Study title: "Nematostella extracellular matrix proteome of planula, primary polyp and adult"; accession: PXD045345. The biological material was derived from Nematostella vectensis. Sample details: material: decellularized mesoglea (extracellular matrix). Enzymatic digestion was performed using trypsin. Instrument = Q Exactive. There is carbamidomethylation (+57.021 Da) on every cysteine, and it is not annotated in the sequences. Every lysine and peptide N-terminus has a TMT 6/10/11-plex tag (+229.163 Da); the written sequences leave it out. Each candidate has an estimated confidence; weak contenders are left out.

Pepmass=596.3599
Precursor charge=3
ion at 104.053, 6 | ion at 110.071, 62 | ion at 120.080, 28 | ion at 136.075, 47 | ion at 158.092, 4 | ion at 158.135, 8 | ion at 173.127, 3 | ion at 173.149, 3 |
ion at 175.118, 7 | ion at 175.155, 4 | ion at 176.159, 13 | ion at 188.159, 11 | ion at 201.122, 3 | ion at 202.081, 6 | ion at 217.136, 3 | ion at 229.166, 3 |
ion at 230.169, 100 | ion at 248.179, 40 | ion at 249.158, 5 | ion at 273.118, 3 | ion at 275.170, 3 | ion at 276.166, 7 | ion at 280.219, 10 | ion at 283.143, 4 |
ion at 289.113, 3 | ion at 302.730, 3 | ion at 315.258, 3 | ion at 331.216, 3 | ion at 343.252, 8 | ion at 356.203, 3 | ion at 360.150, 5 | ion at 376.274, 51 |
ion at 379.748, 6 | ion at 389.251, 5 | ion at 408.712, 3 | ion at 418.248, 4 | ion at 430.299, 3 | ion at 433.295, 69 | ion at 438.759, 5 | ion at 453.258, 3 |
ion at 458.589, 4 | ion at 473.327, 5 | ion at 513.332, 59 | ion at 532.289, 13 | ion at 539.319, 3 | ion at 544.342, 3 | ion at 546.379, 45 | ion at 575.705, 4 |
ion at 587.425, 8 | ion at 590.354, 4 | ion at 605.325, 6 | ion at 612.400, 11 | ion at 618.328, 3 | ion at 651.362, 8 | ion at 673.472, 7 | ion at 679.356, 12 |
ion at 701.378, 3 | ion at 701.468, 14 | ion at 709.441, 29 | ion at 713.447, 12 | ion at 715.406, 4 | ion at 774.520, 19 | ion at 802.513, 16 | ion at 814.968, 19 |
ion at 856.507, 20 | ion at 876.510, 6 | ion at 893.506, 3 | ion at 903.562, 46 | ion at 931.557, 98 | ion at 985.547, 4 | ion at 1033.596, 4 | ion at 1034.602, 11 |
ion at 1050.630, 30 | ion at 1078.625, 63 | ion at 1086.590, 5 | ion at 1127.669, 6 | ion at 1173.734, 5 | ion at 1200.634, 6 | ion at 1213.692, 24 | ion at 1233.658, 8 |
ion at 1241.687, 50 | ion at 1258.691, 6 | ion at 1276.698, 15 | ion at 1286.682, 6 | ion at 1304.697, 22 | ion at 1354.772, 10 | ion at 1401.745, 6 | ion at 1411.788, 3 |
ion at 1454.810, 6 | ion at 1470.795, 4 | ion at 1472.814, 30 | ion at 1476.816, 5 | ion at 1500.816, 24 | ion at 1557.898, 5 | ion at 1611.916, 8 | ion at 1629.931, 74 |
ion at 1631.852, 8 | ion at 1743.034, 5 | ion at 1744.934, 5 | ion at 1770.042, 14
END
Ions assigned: 376.274 y_1 +K; 433.295 y_2 +G; 546.379 y_3 +L; 709.441 y_4 +Y; 856.507 y_5 +F; 985.547 y_6 +E; 1086.590 y_7 +T; 1200.634 y_8 +N; 587.425 b_1 +K; 701.468 b_2 +N; 802.513 b_3 +T; 931.557 b_4 +E; 1078.625 b_5 +F; 1241.687 b_6 +Y; 1354.772 b_7 +L; 1411.788 b_8 +G; 673.472 a_2; 774.520 a_3; 903.562 a_4; 1050.630 a_5; 1213.692 a_6; 590.354 precursor-H2O+++; 120.080 immonium F; 136.075 immonium Y; 230.169 whole tag
Best candidate: KNTEFYLGK [99%]
Modified residues: only the fixed ones
Chemical formula: C75[13C]12H138N15[15N]3O21
Calculated mass: 1786.0598 Da
Precursor error: -1.1 ppm
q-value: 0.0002
Protein match: Large ribosomal subunit protein eL33 (NEMVEDRAFT_v1g240098, A7RR70)
Protein positions: 39-47
Organism: Nematostella vectensis